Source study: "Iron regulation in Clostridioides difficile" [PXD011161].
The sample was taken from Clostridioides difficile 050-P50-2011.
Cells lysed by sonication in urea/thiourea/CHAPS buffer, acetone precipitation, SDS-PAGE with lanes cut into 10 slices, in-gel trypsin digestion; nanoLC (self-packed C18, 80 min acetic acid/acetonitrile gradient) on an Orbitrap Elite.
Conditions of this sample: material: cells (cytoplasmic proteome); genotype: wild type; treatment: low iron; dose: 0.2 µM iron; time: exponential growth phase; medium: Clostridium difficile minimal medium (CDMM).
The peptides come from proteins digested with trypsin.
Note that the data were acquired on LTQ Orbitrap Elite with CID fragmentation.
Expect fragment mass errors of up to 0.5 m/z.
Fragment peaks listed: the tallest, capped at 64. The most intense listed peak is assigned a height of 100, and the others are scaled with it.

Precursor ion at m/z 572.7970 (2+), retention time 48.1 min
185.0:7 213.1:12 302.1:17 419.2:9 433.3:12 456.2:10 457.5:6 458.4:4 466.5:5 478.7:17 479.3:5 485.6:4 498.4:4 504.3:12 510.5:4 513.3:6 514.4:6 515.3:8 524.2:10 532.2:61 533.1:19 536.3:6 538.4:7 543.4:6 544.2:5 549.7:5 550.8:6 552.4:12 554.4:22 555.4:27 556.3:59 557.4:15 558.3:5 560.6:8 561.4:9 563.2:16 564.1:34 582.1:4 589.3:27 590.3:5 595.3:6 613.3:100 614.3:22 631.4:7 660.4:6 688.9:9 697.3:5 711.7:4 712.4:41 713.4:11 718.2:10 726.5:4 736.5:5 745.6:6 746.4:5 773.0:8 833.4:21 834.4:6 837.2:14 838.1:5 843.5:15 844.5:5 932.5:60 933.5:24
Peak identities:
y6 556.3
y7 +G 613.3
y8 +V 712.4
y9 +M 843.5
y10++ +L 478.7
b3 +GML 302.1
b4 +M 433.3
b5 +V 532.2
b6 +G 589.3
y7-H2O 595.3
b5-H2O 514.4
a5 504.3
precursor-H2O++ 564.1
b5 iso1 533.1
y6 iso1 557.4
b6 iso1 590.3
y7 iso1 614.3
y8 iso1 713.4
y9 iso1 844.5
Best candidate: GMLMVGPPGTGK (0.99)
PTMs: none; Precursor error: +1.2 ppm; Explained intensity: 53%; Bonds covered: 5 of 11; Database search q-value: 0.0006; Observed mass: 1143.579 Da